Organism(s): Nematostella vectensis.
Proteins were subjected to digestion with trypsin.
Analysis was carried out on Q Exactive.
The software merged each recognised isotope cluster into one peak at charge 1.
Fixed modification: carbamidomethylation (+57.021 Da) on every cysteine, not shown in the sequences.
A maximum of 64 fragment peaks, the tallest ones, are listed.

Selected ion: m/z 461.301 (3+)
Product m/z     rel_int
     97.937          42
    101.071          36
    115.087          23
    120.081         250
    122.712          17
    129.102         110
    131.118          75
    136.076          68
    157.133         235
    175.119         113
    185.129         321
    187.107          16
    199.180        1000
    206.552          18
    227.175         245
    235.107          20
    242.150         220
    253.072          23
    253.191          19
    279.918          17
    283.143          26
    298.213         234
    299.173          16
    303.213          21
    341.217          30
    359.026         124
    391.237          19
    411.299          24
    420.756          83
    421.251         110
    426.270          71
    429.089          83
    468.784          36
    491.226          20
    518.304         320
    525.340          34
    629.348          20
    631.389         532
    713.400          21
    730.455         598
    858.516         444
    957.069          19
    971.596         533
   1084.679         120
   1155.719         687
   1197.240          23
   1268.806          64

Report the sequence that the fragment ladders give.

The 3+ precursor ion, m/z 461.301, has neutral mass 1380.881 Da.

Starting from water plus a proton (19.018), the y series reads from the C-terminus:
y1 175.119: +156.101 = R
y2 303.213: +128.094 = K
y4 518.304: +215.091 = perhaps N + T, or Q + S (order unknown)
y5 631.389: +113.085 = L/I
y6 730.455: +99.066 = V
y7 858.516: +128.061 = Q
y8 971.596: +113.080 = L/I
y9 1084.679: +113.083 = L/I
y10 1155.719: +71.040 = A
y11 1268.806: +113.087 = L/I
Step from the final y ion to the whole peptide (MH+): 113.08 = L/I

b ladder as read from the N-terminus, with a proton (1.007) as the base:
b2 227.175: +226.168 = a gap consistent with L/I + L/I
b3 298.213: +71.038 = A
b4 411.299: +113.086 = L/I

The steps fix LLALLQVL[gap 215.091]KR, where a mass stands for residues that they leave open. Any L could be I.

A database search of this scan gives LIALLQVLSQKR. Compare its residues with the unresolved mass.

215.091 Da is SQ, whose residues add up to 215.091.
The peptide's calculated mass is 1380.882 Da.

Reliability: 0.99
Peak assignments:
175.119: y1
303.213: y2
518.304: y4
631.389: y5
730.455: y6
858.516: y7
971.596: y8
1084.679: y9
1155.719: y10
1268.806: y11
227.175: b2
298.213: b3
411.299: b4
420.756: y7-H2O++
421.251: y7-NH3++
199.180: a2
157.133: internal-IA-CO
185.129: internal-IA
242.150: internal-LQ
341.217: internal-LQV
426.270: internal-ALLQ
101.071: immonium Q